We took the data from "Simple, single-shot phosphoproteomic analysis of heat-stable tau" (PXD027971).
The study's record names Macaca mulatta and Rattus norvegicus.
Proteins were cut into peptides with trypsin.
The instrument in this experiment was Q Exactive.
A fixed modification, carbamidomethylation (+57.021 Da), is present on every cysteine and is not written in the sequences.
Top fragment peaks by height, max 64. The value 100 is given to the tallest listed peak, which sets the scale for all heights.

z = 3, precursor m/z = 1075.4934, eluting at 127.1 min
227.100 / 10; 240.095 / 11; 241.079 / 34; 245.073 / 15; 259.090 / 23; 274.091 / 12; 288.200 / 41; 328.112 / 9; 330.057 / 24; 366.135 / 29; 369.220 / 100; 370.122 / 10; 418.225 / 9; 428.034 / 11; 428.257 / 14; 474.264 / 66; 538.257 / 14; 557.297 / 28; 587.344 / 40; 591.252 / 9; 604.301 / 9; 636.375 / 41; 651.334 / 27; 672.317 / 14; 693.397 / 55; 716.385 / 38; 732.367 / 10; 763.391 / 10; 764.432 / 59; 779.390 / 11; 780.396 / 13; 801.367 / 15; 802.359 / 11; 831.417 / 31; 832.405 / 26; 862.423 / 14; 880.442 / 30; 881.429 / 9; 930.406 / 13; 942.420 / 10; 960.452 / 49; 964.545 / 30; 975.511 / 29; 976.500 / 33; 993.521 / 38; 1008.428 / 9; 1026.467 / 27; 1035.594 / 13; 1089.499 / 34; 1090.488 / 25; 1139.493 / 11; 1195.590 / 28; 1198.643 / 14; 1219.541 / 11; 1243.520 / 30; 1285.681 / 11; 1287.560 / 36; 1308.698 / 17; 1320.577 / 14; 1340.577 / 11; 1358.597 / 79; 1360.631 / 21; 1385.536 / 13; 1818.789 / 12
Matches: {"ETSS[+79.9663]PASPQNLQSDTPAFSYASLAGPAVPPR via the M+1 peak": "35%", "ETSSPAS[+79.9663]PQNLQSDTPAFSYASLAGPAVPPR via the M+1 peak": "25%", "ETS[+79.9663]SPASPQNLQSDTPAFSYASLAGPAVPPR via the M+1 peak": "10%", "ET[+79.9663]SSPASPQN[+0.9840]LQSDTPAFSYASLAGPAVPPR": "5%"}
Precursor neutral mass: 3223.458 Da (M+1 peak)
Annotated peaks (best match): y3 at 369.220, y6 at 636.375, y7 at 693.397, y8 at 764.432, y10 at 964.545, y12 at 1198.643, y13 at 1285.681, y10-NH3^2+ at 474.264